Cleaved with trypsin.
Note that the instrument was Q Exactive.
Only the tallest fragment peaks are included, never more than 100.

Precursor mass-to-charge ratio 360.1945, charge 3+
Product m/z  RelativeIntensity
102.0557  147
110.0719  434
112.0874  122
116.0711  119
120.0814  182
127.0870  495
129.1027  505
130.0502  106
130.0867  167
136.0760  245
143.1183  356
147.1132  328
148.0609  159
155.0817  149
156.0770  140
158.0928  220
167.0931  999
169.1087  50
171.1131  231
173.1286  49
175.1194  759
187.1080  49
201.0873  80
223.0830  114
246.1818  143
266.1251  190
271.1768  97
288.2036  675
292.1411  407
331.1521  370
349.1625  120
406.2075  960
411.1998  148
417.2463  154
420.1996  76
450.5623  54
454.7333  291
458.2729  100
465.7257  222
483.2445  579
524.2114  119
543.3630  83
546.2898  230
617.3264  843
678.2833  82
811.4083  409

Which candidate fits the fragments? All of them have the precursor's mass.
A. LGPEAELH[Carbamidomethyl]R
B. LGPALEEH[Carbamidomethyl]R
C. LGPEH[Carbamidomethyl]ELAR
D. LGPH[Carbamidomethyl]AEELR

Choice D (LGPH[Carbamidomethyl]AEELR). Series b and y, matched ions: 6 for A, 6 for B, 6 for C and 10 for D.

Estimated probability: 90%
Labelled peaks: {"175.1194": "y1", "288.2036": "y2", "417.2463": "y3", "546.2898": "y4", "617.3264": "y5", "811.4083": "y6", "406.2075": "y6 2+", "454.7333": "y7 2+", "483.2445": "y8 2+", "171.1131": "b2", "158.0928": "y1-NH3", "271.1768": "y2-NH3", "143.1183": "a2", "127.0870": "internal-GP-CO", "155.0817": "internal-GP", "201.0873": "internal-AE", "266.1251": "internal-H[Carbamidomethyl]A", "292.1411": "internal-PH[Carbamidomethyl]", "349.1625": "internal-GPH[Carbamidomethyl]", "420.1996": "internal-GPH[Carbamidomethyl]A", "524.2114": "internal-H[Carbamidomethyl]AEE", "102.0557": "Imm-E", "110.0719": "Imm-H", "112.0874": "Imm-R-NH3"}